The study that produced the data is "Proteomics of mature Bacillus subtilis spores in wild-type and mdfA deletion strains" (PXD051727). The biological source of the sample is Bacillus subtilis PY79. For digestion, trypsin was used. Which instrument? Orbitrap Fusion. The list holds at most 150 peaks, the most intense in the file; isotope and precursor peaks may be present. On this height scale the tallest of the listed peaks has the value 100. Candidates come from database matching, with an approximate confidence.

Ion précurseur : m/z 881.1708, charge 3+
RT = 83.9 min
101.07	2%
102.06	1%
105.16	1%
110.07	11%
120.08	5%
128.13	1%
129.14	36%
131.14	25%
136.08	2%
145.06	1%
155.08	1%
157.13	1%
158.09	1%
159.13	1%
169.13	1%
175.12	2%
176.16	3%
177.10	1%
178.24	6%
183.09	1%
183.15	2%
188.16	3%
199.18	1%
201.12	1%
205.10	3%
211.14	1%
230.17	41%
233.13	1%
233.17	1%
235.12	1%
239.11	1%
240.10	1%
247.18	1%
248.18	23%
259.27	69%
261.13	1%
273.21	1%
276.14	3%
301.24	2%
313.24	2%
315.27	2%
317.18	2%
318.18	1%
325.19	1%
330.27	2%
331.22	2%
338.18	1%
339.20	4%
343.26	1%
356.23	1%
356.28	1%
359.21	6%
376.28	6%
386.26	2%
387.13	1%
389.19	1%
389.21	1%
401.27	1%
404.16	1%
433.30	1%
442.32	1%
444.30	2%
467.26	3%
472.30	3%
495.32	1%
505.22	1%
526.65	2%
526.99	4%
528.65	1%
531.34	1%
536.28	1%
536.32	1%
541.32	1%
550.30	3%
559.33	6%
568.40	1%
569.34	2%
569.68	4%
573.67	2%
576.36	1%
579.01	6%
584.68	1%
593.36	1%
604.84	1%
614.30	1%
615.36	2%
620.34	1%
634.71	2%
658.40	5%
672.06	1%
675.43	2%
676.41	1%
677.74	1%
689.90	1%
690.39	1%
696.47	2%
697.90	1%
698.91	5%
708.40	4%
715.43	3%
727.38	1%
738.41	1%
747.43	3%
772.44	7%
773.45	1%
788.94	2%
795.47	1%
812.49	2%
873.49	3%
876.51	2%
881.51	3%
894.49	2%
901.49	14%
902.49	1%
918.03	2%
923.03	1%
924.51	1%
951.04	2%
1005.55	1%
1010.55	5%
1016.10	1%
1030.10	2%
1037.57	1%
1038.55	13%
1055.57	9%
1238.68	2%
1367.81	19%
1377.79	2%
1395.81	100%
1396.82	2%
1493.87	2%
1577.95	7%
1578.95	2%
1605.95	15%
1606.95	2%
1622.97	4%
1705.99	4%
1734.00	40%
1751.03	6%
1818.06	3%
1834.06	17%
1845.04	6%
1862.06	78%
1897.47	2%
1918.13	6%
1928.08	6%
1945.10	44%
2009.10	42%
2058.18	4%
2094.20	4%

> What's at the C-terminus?
L/I, leucine or isoleucine.

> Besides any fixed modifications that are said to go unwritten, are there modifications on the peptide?
Yes, a TMT 6/10/11-plex tag on the N-terminus, a TMT 6/10/11-plex tag on K8 and oxidation on M13.

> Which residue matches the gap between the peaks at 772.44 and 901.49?
Observed difference: 129.05. Matching residue: glutamate (E). Residue mass: 129.04.

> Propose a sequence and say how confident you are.
(tmt)-EISVNEHK(tmt)PLQQM(ox)LLFGAL, probable

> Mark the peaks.
101.07 imm. Q; 102.06 imm. E; 110.07 imm. H; 120.08 imm. F; 128.13 tag reporter; 129.14 tag reporter; 131.14 tag reporter; 177.10 int. FG-CO; 183.15 int. PL-CO; 201.12 int. IS; 205.10 int. FG; 211.14 int. PL; 230.17 whole tag; 233.13 int. M(ox)L-CO; 261.13 int. M(ox)L; 276.14 int. FGA; 318.18 int. LFG; 331.22 a1+; 339.20 int. PLQ; 359.21 b1+; 389.19 int. QM(ox)L; 404.16 int. QQM(ox); 444.30 a2+; 467.26 int. PLQQ; 472.30 b2+; 495.32 int. HK(tmt); 531.34 a3+; 541.32 b3-H2O+; 559.33 b3+; 568.40 int. K(tmt)PL; 614.30 int. PLQQM(ox); 658.40 b4+; 696.47 int. K(tmt)PLQ; 727.38 int. PLQQM(ox)L; 738.41 b9-NH3++; 772.44 b5+; 773.45 b5+ iso1; 873.49 a6+; 901.49 b6+; 902.49 b6+ iso1; 923.03 b12-NH3++; 1010.55 a7+; 1038.55 b7+; 1367.81 a8+; 1377.79 b8-H2O+; 1395.81 b8+; 1396.82 b8+ iso1; 1577.95 a10+; 1578.95 a10+ iso1; 1605.95 b10+; 1606.95 b10+ iso1; 1734.00 b11+; 1834.06 a12+; 1845.04 b12-NH3+; 1862.06 b12+; 1945.10 b13-CH4SO+; 2009.10 b13+; 2058.18 b14-CH4SO+

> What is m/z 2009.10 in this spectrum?
You are looking at b13+ at m/z 2009.10, which corresponds to the first 13 residues (EISVNEHKPLQQM), charge 1+.

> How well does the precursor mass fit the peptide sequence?
Calculated m/z: 881.1644; error: +7.2 ppm.